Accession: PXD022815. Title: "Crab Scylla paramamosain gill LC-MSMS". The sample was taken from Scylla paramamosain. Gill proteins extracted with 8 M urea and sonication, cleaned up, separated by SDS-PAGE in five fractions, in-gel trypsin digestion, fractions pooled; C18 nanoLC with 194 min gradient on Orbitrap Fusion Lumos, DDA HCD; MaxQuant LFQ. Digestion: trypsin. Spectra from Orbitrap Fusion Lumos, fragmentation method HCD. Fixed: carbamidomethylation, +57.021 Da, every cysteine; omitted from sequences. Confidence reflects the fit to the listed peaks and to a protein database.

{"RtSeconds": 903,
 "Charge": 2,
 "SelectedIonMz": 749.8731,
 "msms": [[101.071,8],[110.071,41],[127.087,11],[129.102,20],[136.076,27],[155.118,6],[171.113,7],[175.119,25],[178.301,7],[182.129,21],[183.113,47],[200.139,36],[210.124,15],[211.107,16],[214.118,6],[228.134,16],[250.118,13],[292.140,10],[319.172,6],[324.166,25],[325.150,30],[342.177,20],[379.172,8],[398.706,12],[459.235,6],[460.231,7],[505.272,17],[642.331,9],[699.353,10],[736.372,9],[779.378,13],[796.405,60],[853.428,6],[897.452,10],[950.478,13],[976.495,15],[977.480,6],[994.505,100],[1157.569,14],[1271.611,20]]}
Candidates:
1) QVNYPTPGHSVSGR (0.99)
PTMs: none | Precursor mass error: -0.5 ppm | Bonds covered: 10 of 13 | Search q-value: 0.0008 | Neutral mass: 1497.732 Da | Cleavage: one end was not made by the enzyme
Peak annotations: 175.119 [y1] | 319.172 [y3] | 505.272 [y5] | 642.331 [y6] | 699.353 [y7] | 796.405 [y8] | 398.706 [y8++] | 897.452 [y9] | 994.505 [y10] | 1157.569 [y11] | 1271.611 [y12] | 228.134 [b2] | 342.177 [b3] | 779.378 [y8-NH3] | 976.495 [y10-H2O] | 977.480 [y10-NH3] | 210.124 [b2-H2O] | 211.107 [b2-NH3] | 324.166 [b3-H2O] | 325.150 [b3-NH3] | 101.071 [a1] | 200.139 [a2] | 214.118 [int. VN] | 292.140 [int. PGH] | 379.172 [int. PGHS] | 110.071 [imm. H] | 136.076 [imm. Y]